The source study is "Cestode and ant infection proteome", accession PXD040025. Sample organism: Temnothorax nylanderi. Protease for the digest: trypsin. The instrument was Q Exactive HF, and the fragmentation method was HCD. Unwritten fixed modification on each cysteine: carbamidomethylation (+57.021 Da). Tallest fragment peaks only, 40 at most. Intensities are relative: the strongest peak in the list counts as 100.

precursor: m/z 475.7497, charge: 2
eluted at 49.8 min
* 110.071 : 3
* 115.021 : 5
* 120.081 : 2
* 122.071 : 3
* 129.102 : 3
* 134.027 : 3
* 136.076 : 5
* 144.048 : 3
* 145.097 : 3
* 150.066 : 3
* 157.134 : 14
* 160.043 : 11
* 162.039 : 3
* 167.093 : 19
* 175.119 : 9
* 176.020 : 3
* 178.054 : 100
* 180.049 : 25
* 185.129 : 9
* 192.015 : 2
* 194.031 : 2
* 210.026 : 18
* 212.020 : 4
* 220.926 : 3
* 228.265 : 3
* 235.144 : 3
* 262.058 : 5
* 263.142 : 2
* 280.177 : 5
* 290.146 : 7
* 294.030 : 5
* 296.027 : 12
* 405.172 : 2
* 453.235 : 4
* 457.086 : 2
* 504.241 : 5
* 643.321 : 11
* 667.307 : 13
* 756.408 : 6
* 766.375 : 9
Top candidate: ALVYVDDR, 0.99
Formula: C42H67N11O14; Calculated monoisotopic mass: 949.4869 Da; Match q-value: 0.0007; Observed mass: 949.485 Da
Marked peaks: 136.076 is Y immonium; 157.134 is a2; 175.119 is y1; 185.129 is b2; 290.146 is y2; 405.172 is y3; 504.241 is y4; 667.307 is y5; 766.375 is y6